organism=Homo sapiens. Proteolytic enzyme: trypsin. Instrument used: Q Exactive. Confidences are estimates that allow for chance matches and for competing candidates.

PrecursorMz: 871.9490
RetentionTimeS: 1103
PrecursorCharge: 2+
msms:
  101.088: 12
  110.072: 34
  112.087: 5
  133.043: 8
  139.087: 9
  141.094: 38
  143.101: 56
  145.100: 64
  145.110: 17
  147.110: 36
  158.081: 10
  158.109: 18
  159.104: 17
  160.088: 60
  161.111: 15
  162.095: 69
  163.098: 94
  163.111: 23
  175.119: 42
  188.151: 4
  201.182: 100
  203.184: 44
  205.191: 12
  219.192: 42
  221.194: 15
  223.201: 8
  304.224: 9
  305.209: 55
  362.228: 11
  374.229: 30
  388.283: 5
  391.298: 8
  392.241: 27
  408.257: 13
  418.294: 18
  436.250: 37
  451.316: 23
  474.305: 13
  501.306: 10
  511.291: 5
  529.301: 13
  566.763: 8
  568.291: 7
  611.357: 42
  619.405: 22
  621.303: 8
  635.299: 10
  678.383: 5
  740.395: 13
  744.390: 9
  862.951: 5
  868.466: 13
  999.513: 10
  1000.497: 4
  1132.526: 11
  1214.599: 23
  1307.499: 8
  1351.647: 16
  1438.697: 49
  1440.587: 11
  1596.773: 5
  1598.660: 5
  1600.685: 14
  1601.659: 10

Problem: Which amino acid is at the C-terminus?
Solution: R, that is, arginine.

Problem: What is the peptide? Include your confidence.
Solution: (itraq8)-SHSQMQEHVSLR
Est. probability: 0.99

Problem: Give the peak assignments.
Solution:
| m/z | ion |
|---|---|
| 110.072 | immonium H |
| 112.087 | immonium R-NH3 |
| 175.119 | y1 |
| 305.209 | cleaved tag |
| 392.241 | b1 |
| 474.305 | y4 |
| 501.306 | a2 |
| 511.291 | b2-H2O |
| 529.301 | b2 |
| 566.763 | b7^2 |
| 611.357 | y5 |
| 635.299 | b8^2 |
| 740.395 | y6 |
| 744.390 | b4 |
| 862.951 | parent-H2O^2 |
| 868.466 | y7 |
| 999.513 | y8 |
| 1132.526 | b7 |
| 1214.599 | y10 |
| 1351.647 | y11 |
| 1438.697 | b10-NH3 |

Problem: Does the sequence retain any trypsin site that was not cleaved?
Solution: No.

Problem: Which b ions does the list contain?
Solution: b1, b2, b4, b7 and b8.